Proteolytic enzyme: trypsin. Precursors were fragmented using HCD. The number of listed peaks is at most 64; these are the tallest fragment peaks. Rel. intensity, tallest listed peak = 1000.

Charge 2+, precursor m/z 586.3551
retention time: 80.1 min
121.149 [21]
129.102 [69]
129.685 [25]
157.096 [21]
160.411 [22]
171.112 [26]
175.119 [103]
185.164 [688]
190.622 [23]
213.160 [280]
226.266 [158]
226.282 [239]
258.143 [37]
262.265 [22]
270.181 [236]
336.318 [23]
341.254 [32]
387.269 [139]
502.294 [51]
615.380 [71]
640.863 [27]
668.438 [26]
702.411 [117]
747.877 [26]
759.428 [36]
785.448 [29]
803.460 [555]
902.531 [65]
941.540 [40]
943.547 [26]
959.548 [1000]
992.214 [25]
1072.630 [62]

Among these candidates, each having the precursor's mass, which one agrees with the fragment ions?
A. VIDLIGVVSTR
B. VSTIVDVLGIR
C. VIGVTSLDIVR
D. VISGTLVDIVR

Candidate C.

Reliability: 0.99
Fragment assignments: int. GV-CO 129.102; int. GV 157.096; int. IG 171.112; y1 175.119; a2 185.164; b2 213.160; int. GVT 258.143; b3 270.181; y3 387.269; y4 502.294; y5 615.380; y6 702.411; b8 785.448; y7 803.460; y8 902.531; y9-H2O 941.540; y9 959.548; y10 1072.630